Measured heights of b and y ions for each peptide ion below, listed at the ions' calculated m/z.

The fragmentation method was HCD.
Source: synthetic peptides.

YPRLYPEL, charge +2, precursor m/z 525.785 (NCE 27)
mz 919.4672 intens 60.0 "b7+"
mz 887.4985 intens 9.0 "y7+"
mz 790.4457 intens 4.0 "y6+"
mz 693.3719 intens 100.0 "b5+"
mz 530.3085 intens 9.0 "b4+"
mz 521.2606 intens 3.0 "y4+"
mz 460.2372 intens 28.0 "b7++"
mz 444.2529 intens 3.0 "y7++"
mz 417.2245 intens 2.0 "b3+"
mz 395.7159 intens 28.0 "b6++"
mz 358.1973 intens 40.0 "y3+"
mz 347.1896 intens 8.0 "b5++"
mz 261.1234 intens 1.0 "b2+"
mz 132.1019 intens 25.0 "y1+"

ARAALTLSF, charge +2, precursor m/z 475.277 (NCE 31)
mz 784.4676 intens 36.0 "b8+"
mz 697.4355 intens 74.0 "b7+"
mz 584.3515 intens 73.0 "b6+"
mz 483.3038 intens 24.0 "b5+"
mz 392.7374 intens 4.0 "b8++"
mz 370.2197 intens 6.0 "b4+"
mz 292.6794 intens 2.0 "b6++"
mz 253.1183 intens 75.0 "y2+"
mz 166.0863 intens 100.0 "y1+"

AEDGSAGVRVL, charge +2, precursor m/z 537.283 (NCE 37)
mz 1002.5214 intens 3.0 "y10+"
mz 873.4789 intens 100.0 "y9+"
mz 843.3955 intens 2.0 "b9+"
mz 758.4519 intens 73.0 "y8+"
mz 701.4304 intens 28.0 "y7+"
mz 614.3984 intens 59.0 "y6+"
mz 543.3613 intens 75.0 "y5+"
mz 486.3398 intens 10.0 "y4+"
mz 387.2714 intens 17.0 "y3+"
mz 373.1354 intens 2.0 "b4+"
mz 316.1139 intens 11.0 "b3+"
mz 231.1703 intens 2.0 "y2+"
mz 201.0870 intens 53.0 "b2+"
mz 132.1019 intens 8.0 "y1+"

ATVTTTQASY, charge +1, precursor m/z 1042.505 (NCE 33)
mz 774.3992 intens 48.0 "b8+"
mz 703.3621 intens 28.6 "b7+"
mz 575.3035 intens 11.7 "b6+"
mz 569.2566 intens 23.4 "y5+"
mz 474.2558 intens 22.1 "b5+"
mz 373.2082 intens 100.0 "b4+"
mz 340.1503 intens 18.2 "y3+"
mz 272.1605 intens 27.3 "b3+"
mz 269.1132 intens 33.8 "y2+"
mz 182.0812 intens 20.8 "y1+"
mz 173.0921 intens 37.7 "b2+"

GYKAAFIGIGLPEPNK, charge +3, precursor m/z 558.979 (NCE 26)
mz 1091.6248 intens 3.0 "b11+"
mz 978.5407 intens 35.0 "b10+"
mz 924.5149 intens 11.0 "y9+"
mz 921.5193 intens 4.0 "b9+"
mz 867.4935 intens 4.0 "y8+"
mz 809.4536 intens 20.0 "y15++"
mz 808.4352 intens 50.0 "b8+"
mz 754.4094 intens 59.0 "y7+"
mz 751.4138 intens 9.0 "b7+"
mz 697.3879 intens 9.0 "y6+"
mz 638.3297 intens 15.0 "b6+"
mz 584.3038 intens 100.0 "y5+"
mz 519.3031 intens 1.0 "y10++"
mz 491.2613 intens 3.0 "b5+"
mz 489.7740 intens 5.0 "b10++"
mz 487.2511 intens 3.0 "y4+"
mz 461.2633 intens 3.0 "b9++"
mz 434.2504 intens 2.0 "y8++"
mz 404.7213 intens 4.0 "b8++"
mz 376.2105 intens 1.0 "b7++"
mz 358.2085 intens 39.0 "y3+"
mz 349.1976 intens 3.0 "y6++"
mz 292.6556 intens 22.0 "y5++"
mz 261.1557 intens 1.0 "y2+"
mz 147.1128 intens 2.0 "y1+"

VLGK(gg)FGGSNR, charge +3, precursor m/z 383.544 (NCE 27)
mz 936.4646 intens 4.0 "y8+"
mz 879.4431 intens 3.0 "y7+"
mz 637.3052 intens 100.0 "y6+"
mz 525.2780 intens 10.0 "y9++"
mz 490.2368 intens 66.0 "y5+"
mz 468.7359 intens 13.0 "y8++"
mz 440.2252 intens 17.0 "y7++"
mz 433.2154 intens 17.0 "y4+"
mz 376.1939 intens 7.0 "y3+"
mz 319.1562 intens 1.0 "y6++"
mz 289.1619 intens 4.0 "y2+"
mz 270.1812 intens 1.0 "b3+"
mz 213.1598 intens 11.0 "b2+"
mz 175.1190 intens 4.0 "y1+"

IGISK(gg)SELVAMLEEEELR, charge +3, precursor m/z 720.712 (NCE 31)
mz 1331.6875 intens 1.0 "y11+"
mz 1243.6715 intens 9.0 "b11+"
mz 1218.6035 intens 5.0 "y10+"
mz 1119.5350 intens 36.0 "y9+"
mz 1112.6310 intens 23.0 "b10+"
mz 1048.4979 intens 36.0 "y8+"
mz 1041.5939 intens 14.0 "b9+"
mz 1024.0225 intens 2.0 "y17++"
mz 942.5255 intens 33.0 "b8+"
mz 938.9697 intens 2.0 "y15++"
mz 917.4575 intens 66.0 "y7+"
mz 829.4414 intens 19.0 "b7+"
mz 804.3734 intens 100.0 "y6+"
mz 700.3988 intens 2.0 "b6+"
mz 675.3308 intens 52.0 "y5+"
mz 622.3394 intens 5.0 "b11++"
mz 613.3668 intens 8.0 "b5+"
mz 560.2712 intens 1.0 "y9++"
mz 556.8192 intens 14.0 "b10++"
mz 546.2882 intens 22.0 "y4+"
mz 524.7526 intens 4.0 "y8++"
mz 521.3006 intens 11.0 "b9++"
mz 471.7664 intens 11.0 "b8++"
mz 459.2324 intens 5.0 "y7++"
mz 417.2456 intens 11.0 "y3+"
mz 415.2243 intens 2.0 "b7++"
mz 371.2289 intens 3.0 "b4+"
mz 288.2030 intens 13.0 "y2+"
mz 284.1969 intens 5.0 "b3+"
mz 175.1190 intens 13.0 "y1+"
mz 171.1128 intens 7.0 "b2+"

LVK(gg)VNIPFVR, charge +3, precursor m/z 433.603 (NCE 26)
mz 781.4930 intens 4.0 "b6+"
mz 745.4355 intens 2.0 "y6+"
mz 668.4090 intens 24.0 "b5+"
mz 631.3926 intens 1.0 "y5+"
mz 593.3588 intens 1.0 "y9++"
mz 554.3660 intens 3.0 "b4+"
mz 543.8246 intens 3.0 "y8++"
mz 518.3085 intens 100.0 "y4+"
mz 455.2976 intens 3.0 "b3+"
mz 421.2558 intens 11.0 "y3+"
mz 391.2502 intens 1.0 "b6++"
mz 334.7081 intens 3.0 "b5++"
mz 274.1874 intens 2.0 "y2+"
mz 259.6579 intens 33.0 "y4++"
mz 213.1598 intens 4.0 "b2+"
mz 175.1190 intens 2.0 "y1+"

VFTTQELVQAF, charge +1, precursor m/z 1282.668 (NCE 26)
mz 1117.5887 intens 61.0 "b10+"
mz 1046.5516 intens 38.0 "b9+"
mz 918.4931 intens 79.0 "b8+"
mz 834.4356 intens 5.0 "y7+"
mz 819.4247 intens 100.0 "b7+"
mz 706.3406 intens 50.0 "b6+"
mz 577.2980 intens 14.0 "b5+"
mz 464.2504 intens 2.0 "y4+"
mz 449.2395 intens 1.0 "b4+"
mz 365.1819 intens 5.0 "y3+"
mz 348.1918 intens 3.0 "b3+"
mz 247.1441 intens 2.0 "b2+"
mz 166.0863 intens 1.0 "y1+"